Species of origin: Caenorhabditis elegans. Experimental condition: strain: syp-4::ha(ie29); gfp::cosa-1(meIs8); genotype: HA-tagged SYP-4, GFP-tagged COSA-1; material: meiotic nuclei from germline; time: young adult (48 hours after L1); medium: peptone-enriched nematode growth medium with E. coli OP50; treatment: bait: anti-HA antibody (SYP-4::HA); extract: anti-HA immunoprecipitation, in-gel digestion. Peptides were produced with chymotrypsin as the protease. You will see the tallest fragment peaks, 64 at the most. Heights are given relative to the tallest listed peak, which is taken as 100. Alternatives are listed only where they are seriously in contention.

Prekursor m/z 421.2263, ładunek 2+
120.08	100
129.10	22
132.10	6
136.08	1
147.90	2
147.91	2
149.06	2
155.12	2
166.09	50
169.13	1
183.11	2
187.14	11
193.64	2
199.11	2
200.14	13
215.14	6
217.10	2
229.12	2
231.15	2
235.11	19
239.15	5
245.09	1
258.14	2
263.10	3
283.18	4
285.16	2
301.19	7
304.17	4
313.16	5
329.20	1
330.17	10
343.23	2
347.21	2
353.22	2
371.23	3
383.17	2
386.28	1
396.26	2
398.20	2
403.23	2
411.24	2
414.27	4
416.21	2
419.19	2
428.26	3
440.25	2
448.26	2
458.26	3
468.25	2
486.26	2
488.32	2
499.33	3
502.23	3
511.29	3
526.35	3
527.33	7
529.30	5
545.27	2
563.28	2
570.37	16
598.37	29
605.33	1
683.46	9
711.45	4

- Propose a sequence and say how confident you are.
  1) AKTIDFF | 99%

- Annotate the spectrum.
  {"120.08": "immonium F", "166.09": "y1", "235.11": "int(DF-CO)", "200.14": "b2", "187.14": "int(TI-CO)", "330.17": "int(TID)", "301.19": "b3", "215.14": "int(TI)", "529.30": "b5", "313.16": "y2", "283.18": "b3-H2O", "414.27": "b4", "263.10": "int(DF)", "511.29": "b5-H2O", "458.26": "int(KTID)", "396.26": "b4-H2O", "183.11": "b2-NH3", "229.12": "int(ID)", "343.23": "int(KTI)", "386.28": "a4"}